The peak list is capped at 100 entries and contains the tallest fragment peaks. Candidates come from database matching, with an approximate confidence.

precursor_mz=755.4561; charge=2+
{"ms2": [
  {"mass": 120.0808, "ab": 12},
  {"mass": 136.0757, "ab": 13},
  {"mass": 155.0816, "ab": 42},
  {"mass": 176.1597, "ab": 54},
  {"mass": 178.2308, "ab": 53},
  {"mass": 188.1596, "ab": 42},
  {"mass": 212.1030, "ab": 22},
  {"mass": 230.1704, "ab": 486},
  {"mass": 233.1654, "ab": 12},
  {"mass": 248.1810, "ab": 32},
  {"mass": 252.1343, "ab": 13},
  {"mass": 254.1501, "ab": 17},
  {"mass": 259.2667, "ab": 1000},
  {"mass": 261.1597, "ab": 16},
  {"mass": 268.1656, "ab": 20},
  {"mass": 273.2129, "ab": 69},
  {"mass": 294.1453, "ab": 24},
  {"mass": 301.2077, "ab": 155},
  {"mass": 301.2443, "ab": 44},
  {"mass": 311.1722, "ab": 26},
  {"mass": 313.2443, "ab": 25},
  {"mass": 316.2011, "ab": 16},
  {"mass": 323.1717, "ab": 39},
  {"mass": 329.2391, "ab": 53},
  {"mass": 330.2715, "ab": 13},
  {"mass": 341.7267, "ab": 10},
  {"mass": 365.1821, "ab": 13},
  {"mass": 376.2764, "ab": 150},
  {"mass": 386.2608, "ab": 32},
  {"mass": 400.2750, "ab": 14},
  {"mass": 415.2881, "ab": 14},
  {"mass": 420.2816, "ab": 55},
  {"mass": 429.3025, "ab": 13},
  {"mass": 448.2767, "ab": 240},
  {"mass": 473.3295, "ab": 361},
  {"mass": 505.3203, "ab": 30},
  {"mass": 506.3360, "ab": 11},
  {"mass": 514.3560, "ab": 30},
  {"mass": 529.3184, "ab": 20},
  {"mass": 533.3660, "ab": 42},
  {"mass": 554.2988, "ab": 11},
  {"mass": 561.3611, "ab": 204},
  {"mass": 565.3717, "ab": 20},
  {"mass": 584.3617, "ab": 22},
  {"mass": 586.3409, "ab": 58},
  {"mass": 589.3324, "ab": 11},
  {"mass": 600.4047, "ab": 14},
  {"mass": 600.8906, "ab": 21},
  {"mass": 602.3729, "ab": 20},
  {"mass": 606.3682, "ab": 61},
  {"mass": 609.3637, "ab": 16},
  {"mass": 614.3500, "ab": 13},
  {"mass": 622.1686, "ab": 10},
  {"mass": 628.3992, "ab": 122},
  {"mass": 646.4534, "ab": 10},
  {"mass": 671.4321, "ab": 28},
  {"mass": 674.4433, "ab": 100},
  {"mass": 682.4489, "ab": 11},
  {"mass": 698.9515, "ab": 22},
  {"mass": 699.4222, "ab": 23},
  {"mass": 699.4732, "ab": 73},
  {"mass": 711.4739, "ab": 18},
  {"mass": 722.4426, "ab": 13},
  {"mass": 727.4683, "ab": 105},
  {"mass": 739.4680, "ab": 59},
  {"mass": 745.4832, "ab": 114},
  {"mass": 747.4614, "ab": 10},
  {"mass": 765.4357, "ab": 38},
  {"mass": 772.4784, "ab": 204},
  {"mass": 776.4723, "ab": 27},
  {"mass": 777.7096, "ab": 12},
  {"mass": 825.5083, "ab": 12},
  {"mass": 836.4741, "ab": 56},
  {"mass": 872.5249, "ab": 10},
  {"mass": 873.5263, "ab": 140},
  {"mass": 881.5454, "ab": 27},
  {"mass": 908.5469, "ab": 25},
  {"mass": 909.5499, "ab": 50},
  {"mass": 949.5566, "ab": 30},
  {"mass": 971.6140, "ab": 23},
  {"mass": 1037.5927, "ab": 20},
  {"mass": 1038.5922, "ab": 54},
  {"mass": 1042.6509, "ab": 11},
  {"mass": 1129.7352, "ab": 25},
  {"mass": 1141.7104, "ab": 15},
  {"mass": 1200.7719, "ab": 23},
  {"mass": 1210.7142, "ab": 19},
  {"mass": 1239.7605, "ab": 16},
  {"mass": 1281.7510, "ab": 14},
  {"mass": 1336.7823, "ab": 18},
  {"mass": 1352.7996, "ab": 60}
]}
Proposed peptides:
#1 [TMT6plex]-AFIIAYEPK[TMT6plex]	confident
Chemical formula: C68[13C]8H118N12[15N]2O17
Bond coverage: 8 of 8
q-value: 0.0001
Protein match: UPF0316 protein YebE (yebE, O34624)
Precursor neutral mass: 1508.898 Da
Interpreted peaks:
  120.08 F immonium
  136.08 Y immonium
  230.17 intact tag
  273.21 a1
  301.21 b1
  376.28 y1
  420.28 a2
  448.28 b2
  473.33 y2
  533.37 a3
  561.36 b3
  584.36 y3-H2O
  602.37 y3
  646.45 a4
  674.44 b4
  727.47 b5-H2O
  745.48 b5
  765.44 y4
  836.47 y5
  908.55 b6
  949.56 y6
  1037.59 b7

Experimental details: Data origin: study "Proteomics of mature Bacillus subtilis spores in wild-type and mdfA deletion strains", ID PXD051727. Taxonomy: Bacillus subtilis PY79. Experimental condition: strain: PY79; material: mature spores; extract: high pH reversed-phase peptide fraction; fraction: 6. The protein sample was treated with trypsin for digestion. Tandem mass spectra were obtained on Orbitrap Fusion.